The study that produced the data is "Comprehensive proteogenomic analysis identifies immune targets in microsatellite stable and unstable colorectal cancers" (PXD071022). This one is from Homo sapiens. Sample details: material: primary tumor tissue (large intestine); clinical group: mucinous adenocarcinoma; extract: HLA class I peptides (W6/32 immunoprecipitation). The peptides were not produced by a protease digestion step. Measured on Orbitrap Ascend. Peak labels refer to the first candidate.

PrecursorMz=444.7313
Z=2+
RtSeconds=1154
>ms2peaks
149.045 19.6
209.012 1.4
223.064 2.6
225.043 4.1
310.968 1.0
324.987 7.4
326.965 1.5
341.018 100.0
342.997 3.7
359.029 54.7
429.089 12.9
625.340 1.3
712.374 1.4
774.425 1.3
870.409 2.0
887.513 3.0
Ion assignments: 625.340 = b_6 | 712.374 = b_7
First choice: RPNLSGSSA
How sure: 90%
Modified residues: none; Elemental formula: C35H61N13O14; Error: +2.2 ppm; Matched intensity: 1%; Bonds covered: 2 of 8; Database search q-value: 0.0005; Protein: EMILIN-1 (EMILIN1, Q9Y6C2)